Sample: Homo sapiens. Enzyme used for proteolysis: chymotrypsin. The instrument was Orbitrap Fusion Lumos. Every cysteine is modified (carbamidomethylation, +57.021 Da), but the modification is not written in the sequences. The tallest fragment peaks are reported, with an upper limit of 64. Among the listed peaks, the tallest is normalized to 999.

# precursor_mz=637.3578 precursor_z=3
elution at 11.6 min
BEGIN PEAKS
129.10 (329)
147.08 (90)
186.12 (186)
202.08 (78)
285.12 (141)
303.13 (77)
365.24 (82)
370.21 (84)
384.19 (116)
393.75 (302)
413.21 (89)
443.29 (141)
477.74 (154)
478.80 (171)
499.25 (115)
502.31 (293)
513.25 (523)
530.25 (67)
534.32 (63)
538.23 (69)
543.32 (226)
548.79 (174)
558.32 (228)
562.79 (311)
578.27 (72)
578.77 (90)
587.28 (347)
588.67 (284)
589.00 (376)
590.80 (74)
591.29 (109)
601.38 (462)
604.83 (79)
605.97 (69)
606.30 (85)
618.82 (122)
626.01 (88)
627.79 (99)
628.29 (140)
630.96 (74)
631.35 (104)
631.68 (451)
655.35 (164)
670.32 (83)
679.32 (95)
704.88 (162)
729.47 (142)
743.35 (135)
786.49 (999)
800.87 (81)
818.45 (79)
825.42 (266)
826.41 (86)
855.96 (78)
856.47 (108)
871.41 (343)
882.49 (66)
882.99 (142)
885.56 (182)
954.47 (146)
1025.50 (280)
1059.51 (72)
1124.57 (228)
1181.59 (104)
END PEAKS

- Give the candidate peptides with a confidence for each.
  AKERQPDEAVGKVARKQ
Confidence in the match: high, 99%

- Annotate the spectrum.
  y1	147.08
internal GK	186.12
y6(2+)	365.24
y7(2+)	393.75
b7(2+)	413.21
y8(2+)	443.29
b8(2+)	477.74
y9(2+)	478.80
y4	502.31
b9(2+)	513.25
y10-H2O(2+)	534.32
y10(2+)	543.32
b10(2+)	562.79
b11(2+)	591.29
y5	601.38
p-H2O(3+)	631.35
p-NH3(3+)	631.68
b12(2+)	655.35
b13(2+)	704.88
y6	729.47
y7	786.49
b15(2+)	818.45
b7	825.42
y15(2+)	855.96
y15(2+) M+1	856.47
b16(2+)	882.49
y8	885.56
b8	954.47
b9	1025.50
b10	1124.57
b11	1181.59

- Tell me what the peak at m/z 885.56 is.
  The ion y8 gives the peak at m/z 885.56; it corresponds to the last 8 residues (VGKVARKQ), charge 1+.

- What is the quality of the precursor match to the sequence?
  The calculated m/z comes out at 637.3571, for an error of +1.2 ppm.

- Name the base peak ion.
  m/z 786.49 represents y7, namely the last 7 residues (GKVARKQ), charge 1+.